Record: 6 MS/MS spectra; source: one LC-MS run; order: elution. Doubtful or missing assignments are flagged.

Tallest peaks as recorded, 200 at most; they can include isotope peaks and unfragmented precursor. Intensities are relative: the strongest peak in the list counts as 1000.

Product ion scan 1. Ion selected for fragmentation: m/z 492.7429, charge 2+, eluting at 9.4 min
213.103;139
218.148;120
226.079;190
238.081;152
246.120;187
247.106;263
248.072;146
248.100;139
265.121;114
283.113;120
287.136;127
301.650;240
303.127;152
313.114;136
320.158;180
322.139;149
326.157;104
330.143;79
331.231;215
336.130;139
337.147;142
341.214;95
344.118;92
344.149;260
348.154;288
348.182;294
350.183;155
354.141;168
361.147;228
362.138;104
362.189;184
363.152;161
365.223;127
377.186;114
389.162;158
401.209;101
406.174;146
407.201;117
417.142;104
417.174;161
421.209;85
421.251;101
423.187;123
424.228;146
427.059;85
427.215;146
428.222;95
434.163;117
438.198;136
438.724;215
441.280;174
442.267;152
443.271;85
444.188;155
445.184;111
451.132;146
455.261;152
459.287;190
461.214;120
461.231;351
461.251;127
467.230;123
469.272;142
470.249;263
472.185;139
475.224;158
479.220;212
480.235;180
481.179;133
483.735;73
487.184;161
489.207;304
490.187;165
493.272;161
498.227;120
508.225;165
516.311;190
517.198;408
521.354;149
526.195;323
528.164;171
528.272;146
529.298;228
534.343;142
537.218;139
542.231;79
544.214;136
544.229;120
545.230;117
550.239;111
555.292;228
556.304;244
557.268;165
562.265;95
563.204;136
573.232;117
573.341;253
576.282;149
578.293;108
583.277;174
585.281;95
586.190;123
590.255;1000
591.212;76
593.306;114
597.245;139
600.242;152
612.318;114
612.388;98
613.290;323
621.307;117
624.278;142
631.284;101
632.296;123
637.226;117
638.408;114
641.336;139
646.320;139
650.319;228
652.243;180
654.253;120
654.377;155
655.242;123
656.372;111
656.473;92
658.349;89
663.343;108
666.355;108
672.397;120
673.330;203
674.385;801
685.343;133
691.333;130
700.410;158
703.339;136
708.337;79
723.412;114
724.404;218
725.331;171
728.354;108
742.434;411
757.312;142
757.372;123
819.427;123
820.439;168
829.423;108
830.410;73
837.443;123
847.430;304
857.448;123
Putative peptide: M[Oxidation]YTNQLAK 90%
Peaks accounted for:
218.148	y(2)
247.106	b(2)-CH4SO
283.113	a(2)
331.231	y(3)
348.154	b(3)-CH4SO
441.280	y(4)-H2O
442.267	y(4)-NH3
443.271	y(4)-NH3 13C
459.287	y(4)
483.735	precursor-H2O²⁺
526.195	b(4)
556.304	y(5)-NH3
573.341	y(5)
590.255	b(5)-CH4SO
637.226	b(5)-NH3
654.253	b(5)
656.372	y(6)-H2O
674.385	y(6)
703.339	b(6)-CH4SO
819.427	y(7)-H2O
837.443	y(7)

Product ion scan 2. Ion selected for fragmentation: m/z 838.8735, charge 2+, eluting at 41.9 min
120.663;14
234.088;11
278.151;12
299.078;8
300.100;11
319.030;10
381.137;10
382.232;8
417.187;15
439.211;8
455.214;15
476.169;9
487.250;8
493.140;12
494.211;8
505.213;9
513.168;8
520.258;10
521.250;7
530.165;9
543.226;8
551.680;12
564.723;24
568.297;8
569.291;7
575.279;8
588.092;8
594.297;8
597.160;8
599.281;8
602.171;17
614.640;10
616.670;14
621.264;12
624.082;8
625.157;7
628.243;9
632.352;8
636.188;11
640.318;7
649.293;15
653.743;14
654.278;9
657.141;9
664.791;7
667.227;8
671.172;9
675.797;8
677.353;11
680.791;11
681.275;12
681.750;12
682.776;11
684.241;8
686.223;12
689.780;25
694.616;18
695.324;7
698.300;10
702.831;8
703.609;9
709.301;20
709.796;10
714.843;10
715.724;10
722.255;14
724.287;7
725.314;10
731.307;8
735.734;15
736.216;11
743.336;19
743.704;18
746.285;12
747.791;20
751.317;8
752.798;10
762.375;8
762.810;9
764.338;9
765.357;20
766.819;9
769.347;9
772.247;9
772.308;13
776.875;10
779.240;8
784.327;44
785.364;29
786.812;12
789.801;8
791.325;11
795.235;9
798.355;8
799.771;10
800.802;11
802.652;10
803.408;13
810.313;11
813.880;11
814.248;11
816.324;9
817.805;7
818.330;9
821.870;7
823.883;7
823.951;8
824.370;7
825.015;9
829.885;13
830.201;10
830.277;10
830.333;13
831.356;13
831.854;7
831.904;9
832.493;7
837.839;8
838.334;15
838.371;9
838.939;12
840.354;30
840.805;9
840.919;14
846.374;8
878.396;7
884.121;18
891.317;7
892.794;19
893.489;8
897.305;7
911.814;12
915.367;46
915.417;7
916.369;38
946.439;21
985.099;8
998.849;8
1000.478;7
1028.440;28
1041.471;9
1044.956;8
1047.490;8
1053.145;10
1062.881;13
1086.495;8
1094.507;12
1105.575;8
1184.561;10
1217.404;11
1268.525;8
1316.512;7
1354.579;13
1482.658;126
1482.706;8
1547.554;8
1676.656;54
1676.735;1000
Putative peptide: GHPDLEIMYQGEC[Carbamidomethyl]K 90%
Peaks accounted for:
621.264	y(5)
649.293	b(6)
762.375	b(7)
784.327	y(6)
915.367	y(7)
916.369	y(7) 13C
1482.658	y(12)
1676.735	precursor

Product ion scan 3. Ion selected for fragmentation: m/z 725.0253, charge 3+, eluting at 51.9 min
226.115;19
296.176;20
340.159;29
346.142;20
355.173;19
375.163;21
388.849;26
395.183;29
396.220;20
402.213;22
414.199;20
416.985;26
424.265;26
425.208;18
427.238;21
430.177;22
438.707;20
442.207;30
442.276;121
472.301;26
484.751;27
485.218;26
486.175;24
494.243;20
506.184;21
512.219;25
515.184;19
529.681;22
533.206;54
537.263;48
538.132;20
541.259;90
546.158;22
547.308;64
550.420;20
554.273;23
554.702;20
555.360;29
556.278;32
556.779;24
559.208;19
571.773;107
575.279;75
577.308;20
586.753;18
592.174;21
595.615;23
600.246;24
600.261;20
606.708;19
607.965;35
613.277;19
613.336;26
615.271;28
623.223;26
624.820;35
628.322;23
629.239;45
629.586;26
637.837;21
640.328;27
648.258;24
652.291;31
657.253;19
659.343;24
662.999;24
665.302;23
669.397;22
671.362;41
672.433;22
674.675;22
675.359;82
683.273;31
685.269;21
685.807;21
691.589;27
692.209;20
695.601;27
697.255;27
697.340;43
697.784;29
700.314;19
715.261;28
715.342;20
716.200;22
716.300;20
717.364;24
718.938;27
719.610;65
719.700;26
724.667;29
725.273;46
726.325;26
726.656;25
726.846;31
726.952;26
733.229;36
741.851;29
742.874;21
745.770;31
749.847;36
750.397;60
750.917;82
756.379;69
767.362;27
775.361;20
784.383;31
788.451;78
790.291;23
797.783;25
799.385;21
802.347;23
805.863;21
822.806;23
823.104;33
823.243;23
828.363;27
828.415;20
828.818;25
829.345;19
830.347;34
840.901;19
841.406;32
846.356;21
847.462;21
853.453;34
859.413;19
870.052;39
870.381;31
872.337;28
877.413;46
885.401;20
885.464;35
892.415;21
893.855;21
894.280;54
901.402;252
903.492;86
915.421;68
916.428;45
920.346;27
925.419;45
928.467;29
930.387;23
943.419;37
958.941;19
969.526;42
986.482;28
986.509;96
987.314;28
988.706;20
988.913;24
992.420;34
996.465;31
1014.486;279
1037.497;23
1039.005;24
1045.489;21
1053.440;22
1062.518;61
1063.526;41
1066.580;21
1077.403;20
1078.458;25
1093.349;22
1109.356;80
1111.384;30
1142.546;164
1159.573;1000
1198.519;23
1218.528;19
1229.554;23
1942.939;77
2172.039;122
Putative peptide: VMDKPSGEGLPC[Carbamidomethyl]NLQSEIAK 90%
Peaks accounted for:
346.142	b(3)
442.207	b(9)-H2O²⁺
485.218	LPC[Carbamidomethyl]N internal
541.259	PSGEGL internal
547.308	y(5)
554.273	b(5)-NH3
556.278	b(11)²⁺
556.779	b(11)²⁺ 13C
571.773	y(10)-NH3²⁺
613.277	PC[Carbamidomethyl]NLQ internal
628.322	y(11)-NH3²⁺
675.359	y(6)
697.340	b(7)-H2O
715.342	b(7)
749.847	b(14)²⁺
788.451	y(7)
841.406	y(16)-H2O²⁺
885.464	y(8)-NH3
901.402	b(9)
996.465	b(10)-H2O
1014.486	b(10)
1037.497	y(19)²⁺
1045.489	y(9)-NH3
1062.518	y(9)
1063.526	y(9) 13C
1142.546	y(10)-NH3
1159.573	y(10)
1942.939	y(18)

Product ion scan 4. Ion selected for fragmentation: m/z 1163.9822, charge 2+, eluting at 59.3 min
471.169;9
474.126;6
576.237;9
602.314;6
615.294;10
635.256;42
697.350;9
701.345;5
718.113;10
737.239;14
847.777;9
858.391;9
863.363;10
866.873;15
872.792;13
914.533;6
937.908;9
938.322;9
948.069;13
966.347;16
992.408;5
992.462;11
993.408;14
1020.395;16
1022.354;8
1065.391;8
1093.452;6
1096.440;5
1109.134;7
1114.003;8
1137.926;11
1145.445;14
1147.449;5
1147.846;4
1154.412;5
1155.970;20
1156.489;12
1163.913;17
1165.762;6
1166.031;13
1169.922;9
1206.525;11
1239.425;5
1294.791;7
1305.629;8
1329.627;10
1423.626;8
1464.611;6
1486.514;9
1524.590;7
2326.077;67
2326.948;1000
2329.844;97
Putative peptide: LC[Carbamidomethyl]EC[Carbamidomethyl]SQDEVLTEDLDANC[Carbamidomethyl]R 60%
Peaks accounted for:
635.256	y(5)
863.363	y(7)
992.408	y(8)
1022.354	b(8)
1093.452	y(9)
1206.525	y(10)
1305.629	y(11)
1464.611	b(12)
2326.948	precursor

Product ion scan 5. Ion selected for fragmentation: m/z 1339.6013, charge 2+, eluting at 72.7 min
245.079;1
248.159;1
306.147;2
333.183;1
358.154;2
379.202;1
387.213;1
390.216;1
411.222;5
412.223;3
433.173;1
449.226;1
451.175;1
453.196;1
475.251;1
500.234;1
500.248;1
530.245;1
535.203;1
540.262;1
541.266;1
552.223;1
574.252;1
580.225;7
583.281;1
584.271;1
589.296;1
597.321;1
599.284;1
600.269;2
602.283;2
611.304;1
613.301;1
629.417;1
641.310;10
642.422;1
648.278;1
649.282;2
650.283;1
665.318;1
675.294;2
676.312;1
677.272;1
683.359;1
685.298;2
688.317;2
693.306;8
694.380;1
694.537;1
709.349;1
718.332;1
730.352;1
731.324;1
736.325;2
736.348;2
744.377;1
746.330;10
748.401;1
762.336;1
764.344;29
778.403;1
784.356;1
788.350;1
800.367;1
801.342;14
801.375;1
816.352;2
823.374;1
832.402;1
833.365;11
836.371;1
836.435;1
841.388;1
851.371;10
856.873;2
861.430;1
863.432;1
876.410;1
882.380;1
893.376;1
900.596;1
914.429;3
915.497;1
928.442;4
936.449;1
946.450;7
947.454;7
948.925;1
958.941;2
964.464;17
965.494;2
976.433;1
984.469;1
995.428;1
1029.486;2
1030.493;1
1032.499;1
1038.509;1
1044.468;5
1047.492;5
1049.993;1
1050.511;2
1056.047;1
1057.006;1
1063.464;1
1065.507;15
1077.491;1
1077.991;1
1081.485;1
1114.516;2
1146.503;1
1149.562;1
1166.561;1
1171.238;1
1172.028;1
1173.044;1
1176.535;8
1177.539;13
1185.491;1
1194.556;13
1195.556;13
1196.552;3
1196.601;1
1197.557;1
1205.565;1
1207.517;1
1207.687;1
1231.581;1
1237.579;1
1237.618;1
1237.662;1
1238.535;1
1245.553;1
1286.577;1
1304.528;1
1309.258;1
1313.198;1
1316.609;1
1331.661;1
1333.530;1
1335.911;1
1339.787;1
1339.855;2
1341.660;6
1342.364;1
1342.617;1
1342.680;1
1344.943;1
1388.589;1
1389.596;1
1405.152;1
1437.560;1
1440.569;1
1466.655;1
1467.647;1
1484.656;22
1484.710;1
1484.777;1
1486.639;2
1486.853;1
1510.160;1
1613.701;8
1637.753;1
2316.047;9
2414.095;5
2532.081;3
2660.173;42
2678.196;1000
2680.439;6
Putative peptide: YTADELASLTEPTNEEIC[Carbamidomethyl]TEYTK 90%
Peaks accounted for:
248.159	y(2)
411.222	y(3)
433.173	b(4)-H2O
540.262	y(4)
580.225	b(5)
641.310	y(5)
675.294	b(6)-H2O
685.298	y(11)-H2O²⁺
693.306	b(6)
736.348	a(7)
746.330	b(7)-H2O
764.344	b(7)
801.342	y(6)
833.365	b(8)-H2O
851.371	b(8)
914.429	y(7)
946.450	b(9)-H2O
947.454	b(9)-H2O 13C
948.925	y(16)-H2O²⁺
964.464	b(9)
1047.492	b(10)-H2O
1049.993	y(18)²⁺
1065.507	b(10)
1114.516	y(19)²⁺
1166.561	a(11)
1172.028	y(20)²⁺
1176.535	b(11)-H2O
1194.556	b(11)
1195.556	b(11) 13C
1196.552	b(11) 13C2
1197.557	b(11) 13C3
1466.655	y(12)-H2O
1467.647	y(12)-H2O 13C
1484.656	y(12)
1613.701	y(13)
2414.095	y(21)
2532.081	b(22)
2678.196	precursor

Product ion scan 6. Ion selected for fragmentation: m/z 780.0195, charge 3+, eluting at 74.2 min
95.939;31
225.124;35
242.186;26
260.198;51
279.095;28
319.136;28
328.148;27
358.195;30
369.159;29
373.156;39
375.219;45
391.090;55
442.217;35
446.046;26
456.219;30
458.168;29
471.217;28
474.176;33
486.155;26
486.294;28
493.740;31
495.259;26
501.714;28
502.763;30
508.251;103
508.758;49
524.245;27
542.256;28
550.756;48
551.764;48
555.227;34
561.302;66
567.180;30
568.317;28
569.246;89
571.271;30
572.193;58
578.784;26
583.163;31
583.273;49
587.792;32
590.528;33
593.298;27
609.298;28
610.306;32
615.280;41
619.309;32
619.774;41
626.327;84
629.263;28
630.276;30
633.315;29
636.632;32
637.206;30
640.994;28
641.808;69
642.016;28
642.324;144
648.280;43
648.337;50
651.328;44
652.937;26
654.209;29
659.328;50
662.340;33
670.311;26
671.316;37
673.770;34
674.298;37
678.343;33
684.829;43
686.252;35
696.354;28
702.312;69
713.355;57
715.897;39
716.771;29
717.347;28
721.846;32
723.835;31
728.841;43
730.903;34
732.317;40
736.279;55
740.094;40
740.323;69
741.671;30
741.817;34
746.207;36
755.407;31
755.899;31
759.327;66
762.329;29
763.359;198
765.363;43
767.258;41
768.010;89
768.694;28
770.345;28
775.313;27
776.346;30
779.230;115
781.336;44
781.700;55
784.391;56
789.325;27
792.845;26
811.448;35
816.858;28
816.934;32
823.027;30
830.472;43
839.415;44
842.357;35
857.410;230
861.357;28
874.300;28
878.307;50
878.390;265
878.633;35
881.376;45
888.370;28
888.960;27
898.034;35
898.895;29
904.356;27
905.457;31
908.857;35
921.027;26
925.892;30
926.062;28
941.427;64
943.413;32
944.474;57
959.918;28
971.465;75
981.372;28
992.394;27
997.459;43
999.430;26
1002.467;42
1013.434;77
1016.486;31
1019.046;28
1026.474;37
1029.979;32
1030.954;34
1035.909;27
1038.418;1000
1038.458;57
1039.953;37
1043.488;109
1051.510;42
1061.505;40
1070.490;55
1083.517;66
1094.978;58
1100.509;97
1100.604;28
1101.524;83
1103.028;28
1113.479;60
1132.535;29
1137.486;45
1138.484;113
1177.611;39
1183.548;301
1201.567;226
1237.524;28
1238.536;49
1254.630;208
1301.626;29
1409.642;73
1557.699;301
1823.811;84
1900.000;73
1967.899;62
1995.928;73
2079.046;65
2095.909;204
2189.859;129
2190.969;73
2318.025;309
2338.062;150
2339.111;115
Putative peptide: LEVFHSGSWGTVC[Carbamidomethyl]DDSWDIK 99%
Peaks accounted for:
225.124	b(2)-H2O
242.186	y(2)-H2O
260.198	y(2)
358.195	y(3)-NH3
375.219	y(3)
391.090	C[Carbamidomethyl]DD internal
550.756	b(10)²⁺
561.302	y(4)
569.246	y(9)²⁺
619.774	y(10)²⁺
626.327	b(5)
641.808	b(12)-H2O²⁺
648.280	y(11)²⁺
648.337	y(5)
713.355	b(6)
732.317	y(12)-H2O²⁺
763.359	y(6)
839.415	b(8)-H2O
857.410	b(8)
861.357	y(7)-NH3
878.390	y(7)
1038.418	y(8)
1039.953	y(18)-NH3²⁺
1043.488	b(9)
1100.509	b(10)
1137.486	y(9)
1183.548	b(11)-H2O
1201.567	b(11)
1238.536	y(10)
1557.699	b(14)-H2O
2095.909	y(18)

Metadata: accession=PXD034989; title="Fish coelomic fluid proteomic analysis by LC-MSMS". The digest was prepared with trypsin. Measured on timsTOF Pro.